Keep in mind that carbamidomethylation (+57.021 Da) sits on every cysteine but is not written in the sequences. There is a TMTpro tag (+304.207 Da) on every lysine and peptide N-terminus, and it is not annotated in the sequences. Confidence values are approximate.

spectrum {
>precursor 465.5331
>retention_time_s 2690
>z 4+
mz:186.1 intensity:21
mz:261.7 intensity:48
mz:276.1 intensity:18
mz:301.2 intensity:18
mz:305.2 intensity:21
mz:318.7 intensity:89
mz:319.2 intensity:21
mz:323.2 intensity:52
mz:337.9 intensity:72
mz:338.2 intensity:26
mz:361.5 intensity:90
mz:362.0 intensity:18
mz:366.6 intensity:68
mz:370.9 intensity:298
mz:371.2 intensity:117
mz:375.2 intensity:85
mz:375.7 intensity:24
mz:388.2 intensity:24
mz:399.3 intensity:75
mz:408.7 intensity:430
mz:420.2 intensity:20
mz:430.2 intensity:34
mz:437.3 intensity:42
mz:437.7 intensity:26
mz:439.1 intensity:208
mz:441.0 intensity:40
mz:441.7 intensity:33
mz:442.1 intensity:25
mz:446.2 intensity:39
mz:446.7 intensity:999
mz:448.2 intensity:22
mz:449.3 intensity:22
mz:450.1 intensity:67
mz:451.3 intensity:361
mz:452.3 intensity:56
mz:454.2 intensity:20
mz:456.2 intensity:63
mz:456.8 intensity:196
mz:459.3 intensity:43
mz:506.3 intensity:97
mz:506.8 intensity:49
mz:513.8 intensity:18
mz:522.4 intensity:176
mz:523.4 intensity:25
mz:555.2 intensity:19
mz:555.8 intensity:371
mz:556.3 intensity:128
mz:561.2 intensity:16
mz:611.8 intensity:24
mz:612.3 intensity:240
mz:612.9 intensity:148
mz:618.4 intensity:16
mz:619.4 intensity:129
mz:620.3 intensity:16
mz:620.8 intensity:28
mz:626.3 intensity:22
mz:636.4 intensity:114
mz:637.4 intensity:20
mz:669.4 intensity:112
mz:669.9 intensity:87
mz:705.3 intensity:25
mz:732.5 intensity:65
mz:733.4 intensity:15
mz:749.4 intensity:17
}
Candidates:
1) RGVQHEVLNAK (0.99)
Mods: only the fixed ones | Chemical formula: C69[13C]14H141N21[15N]4O22 | Monoisotopic mass: 1858.1034 Da | Error: -0.1 ppm | Matched intensity: 58% | Cleavages seen: 5 of 10 | Protein: Protein translocase subunit SecA (secA, A0A291Q9L4) | Stretches of unproven order: R1-E6
Marked peaks: {"y3^2+": 318.7, "b7^3+": 371.2, "y4^2+": 375.2, "b8^3+": 408.7, "b9^3+": 446.7, "y1": 451.3, "y1 isotope": 452.3, "b6^2+": 506.3, "y2": 522.4, "y2 isotope": 523.4, "b7^2+": 555.8, "b8^2+": 612.3, "y3-NH3": 619.4, "y3-NH3 isotope": 620.3, "y3": 636.4, "y3 isotope": 637.4, "b9^2+": 669.4}

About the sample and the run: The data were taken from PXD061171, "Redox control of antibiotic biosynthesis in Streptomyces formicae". Sample organism: Streptomyces formicae. The sample was digested using trypsin. The fragmentation method was CID, and the measurements were made on Orbitrap Eclipse. Low-resolution MS/MS; allow 0.5 m/z on fragment masses.